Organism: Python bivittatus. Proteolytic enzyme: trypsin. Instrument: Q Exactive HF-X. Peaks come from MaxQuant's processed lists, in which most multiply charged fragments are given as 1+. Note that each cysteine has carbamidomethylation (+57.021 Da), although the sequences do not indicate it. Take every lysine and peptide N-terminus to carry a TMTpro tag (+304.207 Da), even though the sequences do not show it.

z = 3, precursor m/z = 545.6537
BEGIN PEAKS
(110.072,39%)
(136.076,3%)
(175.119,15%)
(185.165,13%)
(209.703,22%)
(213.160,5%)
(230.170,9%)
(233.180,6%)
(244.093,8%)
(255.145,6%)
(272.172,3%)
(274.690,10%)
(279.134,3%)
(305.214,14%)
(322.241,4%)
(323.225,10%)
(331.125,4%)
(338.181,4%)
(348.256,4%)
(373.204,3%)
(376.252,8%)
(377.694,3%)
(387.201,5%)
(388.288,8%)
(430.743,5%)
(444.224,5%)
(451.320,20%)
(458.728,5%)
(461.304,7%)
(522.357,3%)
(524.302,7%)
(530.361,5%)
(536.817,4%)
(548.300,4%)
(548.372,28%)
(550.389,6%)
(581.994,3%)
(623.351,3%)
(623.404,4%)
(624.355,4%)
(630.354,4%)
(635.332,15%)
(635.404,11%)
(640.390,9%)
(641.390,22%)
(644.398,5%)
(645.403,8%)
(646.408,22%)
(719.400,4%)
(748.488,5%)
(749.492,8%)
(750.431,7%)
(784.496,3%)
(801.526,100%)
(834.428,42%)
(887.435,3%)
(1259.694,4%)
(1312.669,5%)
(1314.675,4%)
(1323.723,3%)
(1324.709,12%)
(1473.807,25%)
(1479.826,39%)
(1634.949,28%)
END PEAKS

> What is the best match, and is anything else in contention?
- ATGGQDPKPR | 98%

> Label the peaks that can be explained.
175.119 y1 | 272.172 y2 | 801.526 y4 | 1259.694 y9 | 630.354 y9++ | 376.252 b1 | 719.400 b5 | 834.428 b6 | 255.145 y2-NH3 | 784.496 y4-NH3 | 348.256 a1 | 1634.949 prec | 305.214 tag ion

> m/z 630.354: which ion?
The peak at m/z 630.354 belongs to y9++, i.e. the last 9 residues (TGGQDPKPR), charge 2+.

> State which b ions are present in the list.
b1, b5 and b6.

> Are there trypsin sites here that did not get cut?
No missed cleavages.

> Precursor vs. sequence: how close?
The m/z should be 545.6538 in theory, so the error is -0.3 ppm.